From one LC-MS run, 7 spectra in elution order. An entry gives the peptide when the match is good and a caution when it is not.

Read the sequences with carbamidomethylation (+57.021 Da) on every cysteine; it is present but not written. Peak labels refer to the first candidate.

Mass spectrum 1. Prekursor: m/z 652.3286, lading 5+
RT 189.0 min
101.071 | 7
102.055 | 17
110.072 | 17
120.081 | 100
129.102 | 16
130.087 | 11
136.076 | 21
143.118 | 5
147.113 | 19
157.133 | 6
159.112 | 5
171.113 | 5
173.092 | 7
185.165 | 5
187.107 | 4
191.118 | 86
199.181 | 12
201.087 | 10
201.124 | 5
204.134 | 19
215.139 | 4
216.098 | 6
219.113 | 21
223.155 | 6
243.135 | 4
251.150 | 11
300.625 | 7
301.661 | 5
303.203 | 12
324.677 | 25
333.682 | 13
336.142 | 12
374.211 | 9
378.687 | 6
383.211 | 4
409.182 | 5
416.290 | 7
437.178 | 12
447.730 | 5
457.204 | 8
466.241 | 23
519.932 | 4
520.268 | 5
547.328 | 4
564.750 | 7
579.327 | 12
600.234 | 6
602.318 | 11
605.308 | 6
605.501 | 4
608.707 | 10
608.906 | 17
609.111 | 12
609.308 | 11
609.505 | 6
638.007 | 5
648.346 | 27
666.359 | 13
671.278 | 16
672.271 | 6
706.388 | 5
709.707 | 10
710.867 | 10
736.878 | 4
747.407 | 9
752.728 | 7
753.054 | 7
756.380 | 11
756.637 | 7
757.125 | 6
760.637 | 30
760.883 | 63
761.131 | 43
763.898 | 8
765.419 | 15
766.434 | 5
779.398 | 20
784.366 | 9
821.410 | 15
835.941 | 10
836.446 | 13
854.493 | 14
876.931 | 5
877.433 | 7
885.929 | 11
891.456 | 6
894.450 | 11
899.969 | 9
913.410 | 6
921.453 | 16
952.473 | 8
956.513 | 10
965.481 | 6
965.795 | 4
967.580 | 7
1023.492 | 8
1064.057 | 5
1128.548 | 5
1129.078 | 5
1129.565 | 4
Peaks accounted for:
101.071	immonium Q
102.055	immonium E
110.072	immonium H
120.081	immonium F
129.102	y1-H2O
130.087	y1-NH3
136.076	immonium Y
147.113	y1
191.118	a2
219.113	b2
374.211	y3-NH3
383.211	y6²⁺
437.178	internal PSDH
447.730	y7²⁺
519.932	y13³⁺
520.268	y13³⁺+i
608.707	y26⁵⁺
608.906	y26⁵⁺+i
609.111	y26⁵⁺+2i
609.308	y26⁵⁺+3i
638.007	y16³⁺
671.278	internal PSDHYA
709.707	y18³⁺
710.867	y12²⁺
747.407	y6-H2O
752.728	y19³⁺
765.419	y6
779.398	y13²⁺
835.941	y14²⁺
836.446	y14²⁺+i
877.433	y7-NH3
891.456	y15-NH3²⁺
894.450	y7
899.969	y15²⁺
952.473	y24³⁺
956.513	y16²⁺
1023.492	y8
1064.057	y18²⁺
Proposed sequence: AFPSDHYAIESQLQLHGLNIEESMRMIK
Probability: 0.99
Could also be: none close
PTMs: none
Monoisotopic mass: 3256.6009 Da
Mass error: +1.8 ppm
Matched intensity: 48%
Backbone bonds with an ion: 13 of 27
Source protein: Kynureninase (KYNU, Q16719)
Precursor neutral mass: 3256.607 Da

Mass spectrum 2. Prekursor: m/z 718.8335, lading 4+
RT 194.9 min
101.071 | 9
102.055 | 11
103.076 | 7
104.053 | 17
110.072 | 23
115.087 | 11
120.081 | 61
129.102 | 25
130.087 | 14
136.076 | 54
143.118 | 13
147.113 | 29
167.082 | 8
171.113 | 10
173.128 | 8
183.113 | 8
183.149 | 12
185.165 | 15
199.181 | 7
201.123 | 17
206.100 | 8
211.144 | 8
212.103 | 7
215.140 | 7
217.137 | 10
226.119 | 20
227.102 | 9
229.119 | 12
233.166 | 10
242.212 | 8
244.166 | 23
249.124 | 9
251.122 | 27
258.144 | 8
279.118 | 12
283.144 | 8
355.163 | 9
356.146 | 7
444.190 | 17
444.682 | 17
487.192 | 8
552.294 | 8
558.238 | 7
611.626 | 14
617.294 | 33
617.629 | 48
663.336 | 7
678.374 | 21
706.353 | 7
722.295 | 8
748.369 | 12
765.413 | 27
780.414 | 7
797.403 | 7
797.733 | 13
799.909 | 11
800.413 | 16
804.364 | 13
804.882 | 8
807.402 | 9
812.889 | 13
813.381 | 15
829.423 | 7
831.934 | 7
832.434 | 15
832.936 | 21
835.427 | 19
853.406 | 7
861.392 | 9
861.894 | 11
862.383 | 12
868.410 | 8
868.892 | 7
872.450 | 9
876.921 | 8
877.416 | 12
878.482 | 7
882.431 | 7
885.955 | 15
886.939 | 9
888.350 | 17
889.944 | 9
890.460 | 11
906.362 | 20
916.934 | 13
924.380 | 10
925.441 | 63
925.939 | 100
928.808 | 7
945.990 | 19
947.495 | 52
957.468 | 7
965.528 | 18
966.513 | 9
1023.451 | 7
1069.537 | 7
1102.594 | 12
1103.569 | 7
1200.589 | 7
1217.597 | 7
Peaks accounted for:
101.071	immonium Q
102.055	immonium E
104.053	immonium M
110.072	immonium H
120.081	immonium F
129.102	y1-H2O
130.087	y1-NH3
136.076	immonium Y
147.113	y1
212.103	b2
355.163	internal PQE
444.190	b4
617.294	y15³⁺
617.629	y15³⁺+i
678.374	y5
722.295	b6
748.369	y12²⁺
765.413	y6
804.364	y13-NH3²⁺
812.889	y13²⁺
868.410	y14-NH3²⁺
876.921	y14²⁺
877.416	y14²⁺+i
878.482	y7
906.362	b8-H2O
916.934	y15-NH3²⁺
924.380	b8
925.441	y15²⁺
925.939	y15²⁺+i
947.495	y8-H2O
965.528	y8
1023.451	b9
1102.594	y9
1200.589	y10-NH3
1217.597	y10
Proposed sequence: NPMTN(deam)YTTVPQEFMDHSISPFMRK
Probability: 0.70
Could also be: NPMTNYTTVPQ(deam)EFMDHSISPFMRK [0.15]; N(deam)PMTNYTTVPQEFMDHSISPFMRK [0.10]
The fragments leave the site open.
Source protein: Sulfotransferase 1A1 (SULT1A1, P50225)
Precursor neutral mass: 2871.305 Da

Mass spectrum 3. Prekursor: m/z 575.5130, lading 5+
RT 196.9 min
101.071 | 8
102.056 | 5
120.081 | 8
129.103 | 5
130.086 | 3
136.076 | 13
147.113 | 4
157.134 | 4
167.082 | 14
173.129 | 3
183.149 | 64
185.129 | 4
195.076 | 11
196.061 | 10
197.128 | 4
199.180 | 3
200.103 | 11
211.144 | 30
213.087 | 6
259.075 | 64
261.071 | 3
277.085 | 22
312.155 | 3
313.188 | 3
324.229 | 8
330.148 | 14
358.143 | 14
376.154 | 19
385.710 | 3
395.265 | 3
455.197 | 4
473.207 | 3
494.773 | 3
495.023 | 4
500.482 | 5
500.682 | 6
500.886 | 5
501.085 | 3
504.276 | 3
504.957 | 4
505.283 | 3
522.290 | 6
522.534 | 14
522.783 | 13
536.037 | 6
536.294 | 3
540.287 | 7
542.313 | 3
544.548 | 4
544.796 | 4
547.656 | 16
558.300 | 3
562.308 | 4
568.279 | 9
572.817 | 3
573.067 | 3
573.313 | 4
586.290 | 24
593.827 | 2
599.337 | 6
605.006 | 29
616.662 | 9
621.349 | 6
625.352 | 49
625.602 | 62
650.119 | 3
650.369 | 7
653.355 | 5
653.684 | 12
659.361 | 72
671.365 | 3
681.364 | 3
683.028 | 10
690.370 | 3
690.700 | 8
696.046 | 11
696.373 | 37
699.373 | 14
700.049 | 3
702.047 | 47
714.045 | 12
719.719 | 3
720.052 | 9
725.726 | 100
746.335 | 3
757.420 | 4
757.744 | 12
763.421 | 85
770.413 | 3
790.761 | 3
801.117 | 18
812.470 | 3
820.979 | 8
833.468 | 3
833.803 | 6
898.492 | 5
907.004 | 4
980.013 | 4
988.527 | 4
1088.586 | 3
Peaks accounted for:
101.071	immonium Q
102.056	a1
129.103	y1-H2O
130.086	y1-NH3
136.076	immonium Y
147.113	y1
157.134	internal IA-CO
183.149	internal PI-CO
185.129	internal IA
197.128	internal VP
200.103	internal AQ
211.144	internal PI
213.087	b2-CH4SO
259.075	b2-H2O
277.085	b2
312.155	b3-CH4SO
313.188	internal IAQ
324.229	internal PII
358.143	b3-H2O
376.154	b3
395.265	internal PIIA
455.197	b4-H2O
473.207	b4
500.482	y22⁵⁺
500.682	y22⁵⁺+i
500.886	y22⁵⁺+2i
501.085	y22⁵⁺+3i
522.290	b5-CH4SO
547.656	y14³⁺
558.300	a5
568.279	b5-H2O
586.290	b5
605.006	y16³⁺
659.361	y17³⁺
681.364	b6-H2O
699.373	b6
702.047	y18³⁺
725.726	y19³⁺
763.421	y20³⁺
770.413	b7
801.117	y21³⁺
812.470	y14-NH3²⁺
820.979	y14²⁺
833.468	y22³⁺
833.803	y22³⁺+i
898.492	y16-NH3²⁺
907.004	y16²⁺
988.527	y17²⁺
Proposed sequence: EM(ox)VPIIAQYGDVLVRNLRREAETGK
Probability: 0.90
Could also be: none close
PTMs: oxidation on M2
Monoisotopic mass: 2872.5229 Da
Mass error: +2.0 ppm
Matched intensity: 64%
Backbone bonds with an ion: 10 of 24
Precursor neutral mass: 2872.529 Da

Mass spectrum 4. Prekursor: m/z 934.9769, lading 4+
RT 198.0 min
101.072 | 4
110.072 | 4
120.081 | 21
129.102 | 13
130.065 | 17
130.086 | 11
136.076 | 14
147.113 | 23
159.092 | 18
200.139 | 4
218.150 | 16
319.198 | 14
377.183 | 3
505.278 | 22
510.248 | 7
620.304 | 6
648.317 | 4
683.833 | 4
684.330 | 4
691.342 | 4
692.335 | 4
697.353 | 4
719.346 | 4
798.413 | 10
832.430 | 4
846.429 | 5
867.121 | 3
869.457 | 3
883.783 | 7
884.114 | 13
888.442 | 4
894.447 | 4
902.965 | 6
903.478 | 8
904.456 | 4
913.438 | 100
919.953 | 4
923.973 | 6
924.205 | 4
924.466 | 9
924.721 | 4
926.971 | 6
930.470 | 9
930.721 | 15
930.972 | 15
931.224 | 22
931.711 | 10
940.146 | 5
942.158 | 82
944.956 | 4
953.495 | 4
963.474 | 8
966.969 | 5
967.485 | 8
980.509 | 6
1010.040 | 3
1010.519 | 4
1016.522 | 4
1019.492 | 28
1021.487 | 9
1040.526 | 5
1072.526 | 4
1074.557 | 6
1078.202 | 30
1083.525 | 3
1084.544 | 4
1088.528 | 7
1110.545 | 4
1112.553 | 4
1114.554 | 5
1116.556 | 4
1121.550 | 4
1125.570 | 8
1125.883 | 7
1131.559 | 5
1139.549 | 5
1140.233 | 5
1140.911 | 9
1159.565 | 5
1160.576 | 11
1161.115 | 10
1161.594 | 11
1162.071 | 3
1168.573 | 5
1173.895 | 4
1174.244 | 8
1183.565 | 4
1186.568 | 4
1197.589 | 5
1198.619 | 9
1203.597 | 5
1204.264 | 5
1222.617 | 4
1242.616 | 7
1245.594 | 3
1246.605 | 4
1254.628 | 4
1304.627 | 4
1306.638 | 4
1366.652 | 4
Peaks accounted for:
101.072	immonium Q
120.081	immonium F
129.102	y1-H2O
130.086	y1-NH3
136.076	immonium Y
147.113	y1
159.092	immonium W
200.139	y2-H2O
218.150	y2
319.198	y3
505.278	y4
620.304	y5
648.317	b11²⁺
691.342	y6
798.413	b7
883.783	b22³⁺
884.114	b22³⁺+i
894.447	y16-NH3²⁺
902.965	y16²⁺
913.438	b8
930.470	prec-H2O⁴⁺
930.721	prec-NH3⁴⁺
930.972	prec-NH3⁴⁺+i
931.224	prec-NH3⁴⁺+2i
942.158	y24³⁺
966.969	b16²⁺
980.509	y25³⁺
1074.557	y19-H2O²⁺
1078.202	b28³⁺
1088.528	y10
1121.550	b19-NH3²⁺
1131.559	y20-NH3²⁺
1139.549	b10
1140.233	b29³⁺
1173.895	b30³⁺
1197.589	b31³⁺
Proposed sequence: (ac)-AQRTGLEDPERYLFVDRAVIYNPATQADWTAK
Probability: 0.90
Could also be: none close
PTMs: acetylation on the N-terminus
Monoisotopic mass: 3735.8645 Da
Mass error: +3.7 ppm
Matched intensity: 59%
Backbone bonds with an ion: 12 of 31
Source protein: Myosin-10 (MYH10, P35580)
Precursor neutral mass: 3735.878 Da

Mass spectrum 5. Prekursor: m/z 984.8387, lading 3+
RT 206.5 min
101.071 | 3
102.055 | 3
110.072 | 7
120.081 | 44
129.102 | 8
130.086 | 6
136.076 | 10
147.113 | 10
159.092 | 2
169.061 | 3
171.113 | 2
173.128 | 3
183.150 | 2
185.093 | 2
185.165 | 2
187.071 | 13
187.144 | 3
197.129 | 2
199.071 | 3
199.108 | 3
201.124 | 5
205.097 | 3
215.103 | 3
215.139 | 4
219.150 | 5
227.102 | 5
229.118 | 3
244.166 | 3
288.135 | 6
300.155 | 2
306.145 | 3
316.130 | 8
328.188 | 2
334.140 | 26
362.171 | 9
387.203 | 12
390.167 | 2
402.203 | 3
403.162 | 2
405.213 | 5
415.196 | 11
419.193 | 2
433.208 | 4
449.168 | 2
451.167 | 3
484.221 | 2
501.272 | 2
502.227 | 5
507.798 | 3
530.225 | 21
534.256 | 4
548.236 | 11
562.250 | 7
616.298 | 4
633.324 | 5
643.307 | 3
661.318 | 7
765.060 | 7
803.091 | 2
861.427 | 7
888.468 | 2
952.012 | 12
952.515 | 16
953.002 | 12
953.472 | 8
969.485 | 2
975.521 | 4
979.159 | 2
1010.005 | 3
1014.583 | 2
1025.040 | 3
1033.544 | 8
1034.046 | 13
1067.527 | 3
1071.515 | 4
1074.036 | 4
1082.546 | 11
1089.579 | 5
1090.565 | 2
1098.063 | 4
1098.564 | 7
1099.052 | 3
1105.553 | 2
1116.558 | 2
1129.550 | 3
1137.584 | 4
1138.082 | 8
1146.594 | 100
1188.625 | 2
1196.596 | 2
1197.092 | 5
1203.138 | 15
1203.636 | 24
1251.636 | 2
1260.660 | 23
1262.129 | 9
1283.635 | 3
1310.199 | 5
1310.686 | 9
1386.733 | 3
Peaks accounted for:
101.071	immonium Q
102.055	a1
120.081	immonium F
129.102	y1-H2O
130.086	y1-NH3
136.076	immonium Y
147.113	y1
159.092	immonium W
169.061	b2-H2O
171.113	internal GL
187.071	b2
199.108	internal PE-CO
201.124	internal DL-CO
205.097	internal GF
215.103	internal VD
227.102	internal PE
229.118	internal DL
300.155	internal GLE
306.145	a3
316.130	b3-H2O
328.188	internal VDL
334.140	b3
362.171	internal FVD
390.167	internal PEY
405.213	a4
415.196	b4-H2O
419.193	internal GFVD
433.208	b4
530.225	b5-H2O
548.236	b5
633.324	a6
643.307	b6-H2O
661.318	b6
952.012	y16²⁺
952.515	y16²⁺+i
979.159	prec-NH3³⁺
1025.040	y17-NH3²⁺
1033.544	y17²⁺
1034.046	y17²⁺+i
1098.063	y18²⁺
1098.564	y18²⁺+i
1137.584	y19-H2O²⁺
1138.082	y19-NH3²⁺
1146.594	y19²⁺
1203.138	y20²⁺
1203.636	y20²⁺+i
1251.636	y21-H2O²⁺
Proposed sequence: EGFVDLPEYPFGLESRVATRWDIQK
Probability: 0.90
Could also be: none close
PTMs: none
Monoisotopic mass: 2951.4818 Da
Mass error: +4.2 ppm
Matched intensity: 66%
Backbone bonds with an ion: 9 of 24
Source protein: S-methylmethionine--homocysteine S-methyltransferase BHMT2 (BHMT2, Q9H2M3)
Precursor neutral mass: 2951.494 Da

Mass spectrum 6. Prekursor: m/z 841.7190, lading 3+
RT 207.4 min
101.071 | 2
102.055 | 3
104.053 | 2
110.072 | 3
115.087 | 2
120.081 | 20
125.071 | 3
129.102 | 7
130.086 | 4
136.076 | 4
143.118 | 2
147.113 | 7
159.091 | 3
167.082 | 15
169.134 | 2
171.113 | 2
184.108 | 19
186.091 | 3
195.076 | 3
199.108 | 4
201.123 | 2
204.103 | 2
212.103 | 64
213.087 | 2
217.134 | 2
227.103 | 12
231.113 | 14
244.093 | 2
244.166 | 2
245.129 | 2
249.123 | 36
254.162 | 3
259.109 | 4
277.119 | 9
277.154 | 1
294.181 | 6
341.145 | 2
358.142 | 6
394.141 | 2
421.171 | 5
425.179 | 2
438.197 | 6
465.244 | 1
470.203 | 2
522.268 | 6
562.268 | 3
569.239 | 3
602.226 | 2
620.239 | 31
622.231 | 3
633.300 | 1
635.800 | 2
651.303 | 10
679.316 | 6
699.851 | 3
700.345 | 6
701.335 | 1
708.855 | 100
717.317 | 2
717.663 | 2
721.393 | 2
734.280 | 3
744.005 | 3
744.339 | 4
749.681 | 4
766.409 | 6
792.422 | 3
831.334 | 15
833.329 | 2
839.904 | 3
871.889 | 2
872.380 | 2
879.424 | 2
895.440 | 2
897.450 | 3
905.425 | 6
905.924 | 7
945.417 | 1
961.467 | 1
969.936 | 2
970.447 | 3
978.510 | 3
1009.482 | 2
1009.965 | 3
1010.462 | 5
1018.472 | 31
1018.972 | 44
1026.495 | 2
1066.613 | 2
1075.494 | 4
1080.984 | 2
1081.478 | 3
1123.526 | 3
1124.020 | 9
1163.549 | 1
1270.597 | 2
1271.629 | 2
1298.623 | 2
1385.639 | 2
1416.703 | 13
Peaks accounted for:
102.055	a1
104.053	immonium M
110.072	immonium H
120.081	immonium F
129.102	y1-H2O
130.086	y1-NH3
147.113	y1
184.108	internal PN-CO
199.108	internal PE-CO
212.103	internal PN
213.087	internal DP
217.134	internal FP-CO
227.103	internal PE
244.093	internal EGG
245.129	internal FP
249.123	a2
254.162	internal PR
259.109	b2-H2O
277.119	b2
277.154	y2-NH3
294.181	y2
341.145	internal NPE
358.142	internal PEM
394.141	internal MFD
438.197	internal PNPE
465.244	y4
470.203	b4-H2O
522.268	y5
569.239	internal PNPEM
620.239	internal PEMFD
633.300	y6-H2O
699.851	y12-H2O²⁺
700.345	y12-NH3²⁺
708.855	y12²⁺
749.681	y19³⁺
839.904	y14²⁺
879.424	y8
905.425	y15²⁺
905.924	y15²⁺+i
969.936	y16²⁺
970.447	y16²⁺+i
1009.965	y17-NH3²⁺
1010.462	y17-NH3²⁺+i
1018.472	y17²⁺
1018.972	y17²⁺+i
1026.495	y9
1075.494	y18²⁺
1124.020	y19²⁺
1163.549	y10
1416.703	y12
Proposed sequence: EFPNPEMFDPRHFLDEGGNFK
Probability: 0.99
Could also be: none close
PTMs: none
Monoisotopic mass: 2522.1325 Da
Mass error: +1.1 ppm
Matched intensity: 76%
Backbone bonds with an ion: 14 of 20
Source protein: Cytochrome P450 2C19 (CYP2C19, P33261)
Precursor neutral mass: 2522.135 Da

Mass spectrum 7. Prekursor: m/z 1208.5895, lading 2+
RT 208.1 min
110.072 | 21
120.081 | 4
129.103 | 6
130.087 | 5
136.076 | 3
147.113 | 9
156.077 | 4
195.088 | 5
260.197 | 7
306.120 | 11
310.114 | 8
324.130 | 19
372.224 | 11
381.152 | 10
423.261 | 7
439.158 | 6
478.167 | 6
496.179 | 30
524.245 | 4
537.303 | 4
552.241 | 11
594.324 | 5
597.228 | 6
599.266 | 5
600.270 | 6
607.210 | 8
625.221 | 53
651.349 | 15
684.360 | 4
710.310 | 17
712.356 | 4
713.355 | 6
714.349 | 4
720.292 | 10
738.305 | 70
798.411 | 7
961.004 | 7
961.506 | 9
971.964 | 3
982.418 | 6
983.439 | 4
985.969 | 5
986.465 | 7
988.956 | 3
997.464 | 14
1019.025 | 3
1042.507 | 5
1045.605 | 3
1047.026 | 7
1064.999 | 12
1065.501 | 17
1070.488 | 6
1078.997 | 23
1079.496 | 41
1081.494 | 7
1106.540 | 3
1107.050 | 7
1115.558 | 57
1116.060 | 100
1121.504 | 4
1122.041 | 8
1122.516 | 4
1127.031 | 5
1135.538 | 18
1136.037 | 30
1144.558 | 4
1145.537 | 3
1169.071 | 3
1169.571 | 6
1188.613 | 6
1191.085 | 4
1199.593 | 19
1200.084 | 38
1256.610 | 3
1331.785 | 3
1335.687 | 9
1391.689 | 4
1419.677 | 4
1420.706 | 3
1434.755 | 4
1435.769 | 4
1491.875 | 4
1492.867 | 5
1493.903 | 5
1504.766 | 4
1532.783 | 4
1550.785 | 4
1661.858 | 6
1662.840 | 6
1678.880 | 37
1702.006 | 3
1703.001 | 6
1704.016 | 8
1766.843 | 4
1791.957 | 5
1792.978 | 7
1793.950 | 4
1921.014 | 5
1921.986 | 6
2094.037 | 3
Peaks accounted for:
110.072	immonium H
120.081	immonium F
129.103	y1-H2O
130.087	y1-NH3
136.076	immonium Y
147.113	y1
195.088	internal HG
260.197	y2
306.120	b3-H2O
310.114	internal DHG
324.130	b3
381.152	b4
423.261	y3
439.158	internal HGDE
478.167	b5-H2O
496.179	b5
537.303	y4
594.324	y5
597.228	a6
607.210	b6-H2O
625.221	b6
651.349	y6
710.310	a7
720.292	b7-H2O
738.305	b7
798.411	y7
961.004	y16²⁺
961.506	y16²⁺+i
982.418	b9
988.956	b18-NH3²⁺
997.464	b18²⁺
1047.026	y18²⁺
1070.488	b19-NH3²⁺
1078.997	b19²⁺
1079.496	b19²⁺+i
1081.494	b10
1107.050	y19-NH3²⁺
1115.558	y19²⁺
1116.060	y19²⁺+i
1127.031	b20-NH3²⁺
1135.538	b20²⁺
1136.037	b20²⁺+i
1188.613	y10
1199.593	prec-H2O²⁺
1200.084	prec-NH3²⁺
1335.687	y11
1434.755	y12
1435.769	y12+i
1661.858	y14-NH3
1678.880	y14
1791.957	y15
1921.014	y16
Proposed sequence: ADHGDELPFVFRSFFGGNYIK
Probability: 0.99
Could also be: none close
PTMs: none
Monoisotopic mass: 2415.1648 Da
Mass error: -0.1 ppm
Matched intensity: 77%
Backbone bonds with an ion: 16 of 20
Source protein: Cocaine esterase (CES2, O00748)
Precursor neutral mass: 2415.164 Da

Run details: Organism(s): Homo sapiens. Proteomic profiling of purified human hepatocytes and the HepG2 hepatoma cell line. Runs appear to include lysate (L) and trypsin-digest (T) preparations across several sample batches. Experimental condition: method: Q Exactive, LC-MS/MS. Protein digestion was performed with trypsin. Fragmented using HCD.